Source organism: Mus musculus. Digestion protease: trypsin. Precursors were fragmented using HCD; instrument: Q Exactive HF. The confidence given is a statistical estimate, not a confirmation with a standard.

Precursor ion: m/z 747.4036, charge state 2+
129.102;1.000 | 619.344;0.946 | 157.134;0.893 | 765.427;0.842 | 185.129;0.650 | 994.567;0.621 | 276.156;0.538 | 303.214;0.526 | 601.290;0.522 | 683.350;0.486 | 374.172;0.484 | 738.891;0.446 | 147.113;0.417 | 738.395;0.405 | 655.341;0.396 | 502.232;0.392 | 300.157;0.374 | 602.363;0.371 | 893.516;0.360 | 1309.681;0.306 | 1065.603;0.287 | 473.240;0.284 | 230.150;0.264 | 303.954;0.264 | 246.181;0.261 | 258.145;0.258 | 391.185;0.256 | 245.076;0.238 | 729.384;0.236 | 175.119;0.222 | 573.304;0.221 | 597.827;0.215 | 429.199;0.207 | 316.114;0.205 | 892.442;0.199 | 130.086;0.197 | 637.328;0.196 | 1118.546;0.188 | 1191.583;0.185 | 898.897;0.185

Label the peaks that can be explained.
m/z 129.10: y1-H2O
m/z 130.09: y1-NH3
m/z 147.11: y1
m/z 157.13: a2
m/z 185.13: b2
m/z 230.15: internal-TK
m/z 245.08: internal-DE
m/z 300.16: b3
m/z 303.21: y2
m/z 316.11: internal-DEA
m/z 429.20: b4
m/z 473.24: b9-H2O(2+)
m/z 597.83: y10(2+)
m/z 601.29: b6
m/z 602.36: y5
m/z 655.34: y11(2+)
m/z 729.38: b7
m/z 738.40: prec-H2O(2+)
m/z 738.89: prec-NH3(2+)
m/z 765.43: y6
m/z 892.44: b8
m/z 893.52: y7
m/z 994.57: y8
m/z 1065.60: y9
m/z 1191.58: b11
m/z 1309.68: y11

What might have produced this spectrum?
ALDEATKYALDRK (prob. 0.99)

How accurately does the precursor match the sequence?
That is an error of +2.7 ppm, since the calculated m/z is 747.4016.

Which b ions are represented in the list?
b2, b3, b4, b6, b7, b8 and b11.